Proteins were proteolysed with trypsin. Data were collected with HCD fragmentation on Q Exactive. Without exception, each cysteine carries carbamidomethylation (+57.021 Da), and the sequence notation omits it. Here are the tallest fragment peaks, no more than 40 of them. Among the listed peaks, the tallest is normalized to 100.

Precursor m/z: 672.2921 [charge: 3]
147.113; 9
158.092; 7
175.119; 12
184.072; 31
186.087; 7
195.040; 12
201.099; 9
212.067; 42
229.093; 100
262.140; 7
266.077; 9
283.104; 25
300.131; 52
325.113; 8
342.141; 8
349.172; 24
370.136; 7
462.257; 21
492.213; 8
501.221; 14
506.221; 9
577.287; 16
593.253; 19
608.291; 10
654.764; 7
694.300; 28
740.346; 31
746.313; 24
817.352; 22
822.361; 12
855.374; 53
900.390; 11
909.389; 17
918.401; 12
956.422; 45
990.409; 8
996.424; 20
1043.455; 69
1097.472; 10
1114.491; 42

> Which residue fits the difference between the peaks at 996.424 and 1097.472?
The two peaks differ by 101.048; this matches threonine (T), residue mass 101.048.

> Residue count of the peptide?
Residues: 18.

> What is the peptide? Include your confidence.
{"REDVMDATTSSQTSSEDR": "99%"}

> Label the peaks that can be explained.
y1-NH3+ at 158.092, y1+ at 175.119, b9-H2O++ at 501.221, y4+ at 506.221, y5+ at 593.253, y6+ at 694.300, b6+ at 746.313, b7+ at 817.352, y7+ at 822.361, b8-H2O+ at 900.390, y8+ at 909.389, b8+ at 918.401, y9+ at 996.424, y10+ at 1097.472
Likely also present: NNASTDYDLSDK, charge 2, m/z 671.79; its peaks: y1+ at 147.113, b2+ at 229.093, y2+ at 262.140, b3+ at 300.131, y3+ at 349.172, y4+ at 462.257, y5+ at 577.287, y6+ at 740.346, y7+ at 855.374, y8+ at 956.422, y9+ at 1043.455, y10+ at 1114.491